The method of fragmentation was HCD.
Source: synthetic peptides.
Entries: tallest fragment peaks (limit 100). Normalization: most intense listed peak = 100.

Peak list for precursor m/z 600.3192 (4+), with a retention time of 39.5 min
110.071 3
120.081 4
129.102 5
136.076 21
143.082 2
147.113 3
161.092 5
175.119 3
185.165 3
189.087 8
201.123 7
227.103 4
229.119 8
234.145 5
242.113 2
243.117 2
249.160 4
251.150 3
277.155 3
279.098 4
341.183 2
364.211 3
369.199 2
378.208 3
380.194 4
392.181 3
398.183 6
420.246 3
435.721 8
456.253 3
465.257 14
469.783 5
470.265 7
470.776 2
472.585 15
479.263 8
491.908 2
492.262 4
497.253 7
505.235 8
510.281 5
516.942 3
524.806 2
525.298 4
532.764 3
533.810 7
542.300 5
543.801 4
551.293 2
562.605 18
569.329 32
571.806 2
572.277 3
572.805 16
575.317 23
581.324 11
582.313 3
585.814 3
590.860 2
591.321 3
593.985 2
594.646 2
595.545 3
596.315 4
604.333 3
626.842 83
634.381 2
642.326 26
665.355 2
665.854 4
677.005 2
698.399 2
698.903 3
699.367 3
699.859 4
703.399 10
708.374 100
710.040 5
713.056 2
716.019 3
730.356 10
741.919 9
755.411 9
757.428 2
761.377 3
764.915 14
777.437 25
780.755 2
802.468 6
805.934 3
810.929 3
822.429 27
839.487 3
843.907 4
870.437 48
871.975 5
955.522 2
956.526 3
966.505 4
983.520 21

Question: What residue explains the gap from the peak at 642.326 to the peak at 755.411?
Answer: The spacing of 113.085 matches leucine or isoleucine (L/I), whose residue mass is 113.084.

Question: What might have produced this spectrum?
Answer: LHEVYIDIYDAQVTLQKGHR, 0.99

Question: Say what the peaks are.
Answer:
m/z 110.07: imm. H
m/z 136.08: imm. Y
m/z 175.12: y1
m/z 201.12: int VT
m/z 229.12: int EV
m/z 249.16: int YI-CO
m/z 251.15: b2
m/z 277.16: int YI
m/z 279.10: int YD
m/z 369.20: y3
m/z 378.21: b6(2+)
m/z 380.19: b3
m/z 392.18: int EVY
m/z 420.25: y7(2+)
m/z 435.72: b7(2+)
m/z 469.78: y8(2+)
m/z 472.59: y12(3+)
m/z 479.26: b4
m/z 492.26: b8(2+)
m/z 510.28: y13(3+)
m/z 524.81: y9-H2O(2+)
m/z 525.30: y9-NH3(2+)
m/z 533.81: y9(2+)
m/z 569.33: y10(2+)
m/z 626.84: y11(2+)
m/z 642.33: b5
m/z 699.37: y12-H2O(2+)
m/z 699.86: y12-NH3(2+)
m/z 708.37: y12(2+)
m/z 755.41: b6
m/z 764.92: y13(2+)
m/z 822.43: y14(2+)
m/z 839.49: y7
m/z 870.44: b7
m/z 955.52: a8
m/z 983.52: b8

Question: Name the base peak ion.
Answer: m/z: 708.374 | Ion: y12(2+) | Description: the last 12 residues (YDAQVTLQKGHR), charge 2+

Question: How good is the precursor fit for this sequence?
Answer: theoretical_mz=600.3183; error=+1.5 ppm.

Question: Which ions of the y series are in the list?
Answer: y1, y3, y7, y8, y9, y10, y11, y12, y13 and y14.